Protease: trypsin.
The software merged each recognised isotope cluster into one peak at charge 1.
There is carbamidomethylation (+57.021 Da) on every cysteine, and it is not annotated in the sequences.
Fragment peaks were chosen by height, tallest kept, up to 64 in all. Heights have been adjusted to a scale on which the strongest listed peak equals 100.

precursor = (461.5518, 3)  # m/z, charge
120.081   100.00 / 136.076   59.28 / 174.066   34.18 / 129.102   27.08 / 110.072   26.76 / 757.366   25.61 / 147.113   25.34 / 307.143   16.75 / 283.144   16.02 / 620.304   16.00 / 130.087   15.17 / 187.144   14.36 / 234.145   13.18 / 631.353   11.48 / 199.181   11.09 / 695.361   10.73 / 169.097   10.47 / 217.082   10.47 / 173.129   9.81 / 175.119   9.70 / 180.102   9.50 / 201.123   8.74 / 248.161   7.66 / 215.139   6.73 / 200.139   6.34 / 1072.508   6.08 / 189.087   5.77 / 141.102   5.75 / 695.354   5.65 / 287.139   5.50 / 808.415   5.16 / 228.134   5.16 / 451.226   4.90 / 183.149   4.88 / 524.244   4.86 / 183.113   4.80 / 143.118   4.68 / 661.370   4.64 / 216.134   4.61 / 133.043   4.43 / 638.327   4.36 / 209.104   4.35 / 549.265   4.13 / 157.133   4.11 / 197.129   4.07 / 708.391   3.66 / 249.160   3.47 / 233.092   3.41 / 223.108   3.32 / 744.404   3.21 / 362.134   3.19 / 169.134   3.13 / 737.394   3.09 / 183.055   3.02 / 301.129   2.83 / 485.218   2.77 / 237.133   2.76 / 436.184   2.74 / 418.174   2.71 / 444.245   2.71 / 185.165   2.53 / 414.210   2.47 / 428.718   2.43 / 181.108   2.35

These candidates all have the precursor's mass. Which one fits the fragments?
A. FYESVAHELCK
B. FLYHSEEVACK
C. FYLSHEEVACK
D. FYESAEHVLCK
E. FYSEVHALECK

E
Matching b and y ions: 6 for A, 2 for B, 3 for C, 4 for D and 8 for E.

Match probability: 99%
Assignments: 147.113 y(1); 307.143 y(2); 436.184 y(3); 549.265 y(4); 620.304 y(5); 757.366 y(6); 428.718 y(7)²⁺; 1072.508 y(9); 129.102 y(1)-H2O; 130.087 y(1)-NH3; 418.174 y(3)-H2O; 283.144 a(2); 181.108 internal HA-CO; 189.087 internal SE-CO; 209.104 internal HA; 217.082 internal SE; 237.133 internal VH; 451.226 internal HALE; 110.072 immonium H; 120.081 immonium F; 133.043 immonium C(cam); 136.076 immonium Y